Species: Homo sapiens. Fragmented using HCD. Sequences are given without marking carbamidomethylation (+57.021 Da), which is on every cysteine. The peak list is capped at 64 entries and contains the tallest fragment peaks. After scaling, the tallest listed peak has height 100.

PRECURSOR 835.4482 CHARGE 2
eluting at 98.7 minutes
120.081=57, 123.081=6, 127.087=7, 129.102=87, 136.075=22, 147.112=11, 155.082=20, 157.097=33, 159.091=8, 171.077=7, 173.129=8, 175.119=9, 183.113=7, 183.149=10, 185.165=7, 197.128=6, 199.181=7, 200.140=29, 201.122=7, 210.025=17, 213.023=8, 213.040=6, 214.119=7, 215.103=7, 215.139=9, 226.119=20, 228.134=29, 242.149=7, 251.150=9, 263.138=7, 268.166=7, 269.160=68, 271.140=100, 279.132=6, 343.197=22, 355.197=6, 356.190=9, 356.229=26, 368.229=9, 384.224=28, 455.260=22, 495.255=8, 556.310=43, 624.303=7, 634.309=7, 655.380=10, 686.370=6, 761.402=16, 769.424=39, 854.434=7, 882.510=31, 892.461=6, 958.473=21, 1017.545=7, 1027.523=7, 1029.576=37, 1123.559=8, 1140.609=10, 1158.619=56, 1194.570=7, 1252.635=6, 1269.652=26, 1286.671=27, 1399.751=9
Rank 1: GVNLQEFLNVTSVHL
Chance of being right: 0.99
Modified residues: none; Molecular formula: C75H120N20O23; Calculated mass: 1668.8835 Da; Error: -1.0 ppm; Bonds covered: 12 of 14; Protein: Coagulation factor XIII A chain (F13A1, P00488); Residues: 39-53; Organism: Homo sapiens; Precursor neutral mass: 1668.882 Da; Stretches of unproven order: G1-V2, H14-L15
Ion assignments:
269.160 → y2
368.229 → y3
455.260 → y4
556.310 → y5
655.380 → y6
769.424 → y7
882.510 → y8
1029.576 → y9
1158.619 → y10
1286.671 → y11
1399.751 → y12
157.097 → b2
271.140 → b3
384.224 → b4
251.150 → y2-H2O
1140.609 → y10-H2O
1269.652 → y11-NH3
495.255 → b5-NH3
624.303 → b6-NH3
129.102 → a2
356.229 → a4
173.129 → internal-VT-CO
183.113 → internal-VT-H2O
200.140 → internal-NL-CO
201.122 → internal-VT
214.119 → internal-VN
228.134 → internal-NL
242.149 → internal-LQ
356.190 → internal-NLQ
120.081 → imm(F)